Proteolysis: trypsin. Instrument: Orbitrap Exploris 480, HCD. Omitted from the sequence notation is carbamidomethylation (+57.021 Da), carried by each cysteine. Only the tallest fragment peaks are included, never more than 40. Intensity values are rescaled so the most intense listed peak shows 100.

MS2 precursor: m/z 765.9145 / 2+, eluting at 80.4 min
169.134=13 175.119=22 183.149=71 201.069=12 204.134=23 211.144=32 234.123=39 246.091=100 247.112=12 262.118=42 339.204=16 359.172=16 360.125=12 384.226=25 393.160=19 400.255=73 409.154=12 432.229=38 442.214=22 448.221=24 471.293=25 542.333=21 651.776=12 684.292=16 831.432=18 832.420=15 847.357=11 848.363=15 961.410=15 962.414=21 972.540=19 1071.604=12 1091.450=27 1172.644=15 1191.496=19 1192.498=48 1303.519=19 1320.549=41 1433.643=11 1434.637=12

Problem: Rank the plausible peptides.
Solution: {"MNITVETTVAAPVGK": "99%"}

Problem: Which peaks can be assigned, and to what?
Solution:
246.09: b2
400.26: y4
471.29: y5
204.13: y2
442.21: b4-H2O
542.33: y6
972.54: y10
339.20: internal VAAP
359.17: b3
1172.64: y12
1071.60: y11